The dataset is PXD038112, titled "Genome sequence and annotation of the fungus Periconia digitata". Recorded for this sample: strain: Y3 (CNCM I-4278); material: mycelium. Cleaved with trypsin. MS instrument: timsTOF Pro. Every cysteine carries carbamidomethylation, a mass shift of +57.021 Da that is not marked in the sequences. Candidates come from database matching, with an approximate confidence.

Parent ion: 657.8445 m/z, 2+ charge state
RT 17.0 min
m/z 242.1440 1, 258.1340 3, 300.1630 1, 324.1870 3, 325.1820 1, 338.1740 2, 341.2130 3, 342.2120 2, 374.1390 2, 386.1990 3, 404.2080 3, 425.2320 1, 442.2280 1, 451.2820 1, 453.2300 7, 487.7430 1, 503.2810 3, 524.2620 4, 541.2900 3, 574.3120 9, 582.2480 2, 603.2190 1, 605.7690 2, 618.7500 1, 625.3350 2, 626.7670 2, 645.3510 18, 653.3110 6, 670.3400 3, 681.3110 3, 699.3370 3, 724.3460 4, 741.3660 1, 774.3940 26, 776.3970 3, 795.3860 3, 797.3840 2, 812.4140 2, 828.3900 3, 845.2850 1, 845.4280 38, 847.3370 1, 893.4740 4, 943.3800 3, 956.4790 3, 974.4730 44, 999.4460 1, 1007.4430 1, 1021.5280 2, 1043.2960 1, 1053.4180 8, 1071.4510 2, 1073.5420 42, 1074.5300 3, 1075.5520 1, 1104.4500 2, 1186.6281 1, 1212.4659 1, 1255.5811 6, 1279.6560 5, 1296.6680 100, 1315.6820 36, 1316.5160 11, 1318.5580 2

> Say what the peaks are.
[(242.1440, "b2"), (324.1870, "b3-NH3"), (341.2130, "b3"), (386.1990, "y3-H2O"), (404.2080, "y3"), (453.2300, "b4-NH3"), (487.7430, "y9²⁺"), (503.2810, "y4"), (524.2620, "b5-NH3"), (541.2900, "b5"), (574.3120, "y5"), (645.3510, "y6"), (653.3110, "b6-NH3"), (670.3400, "b6"), (724.3460, "b7-NH3"), (741.3660, "b7"), (774.3940, "y7"), (795.3860, "b8-NH3"), (812.4140, "b8"), (828.3900, "y8-NH3"), (845.4280, "y8"), (893.4740, "b9-H2O"), (956.4790, "y9-H2O"), (974.4730, "y9"), (1021.5280, "b10-H2O"), (1073.5420, "y10"), (1186.6281, "y11")]

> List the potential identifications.
1) QLVEAEAAVQEK (high)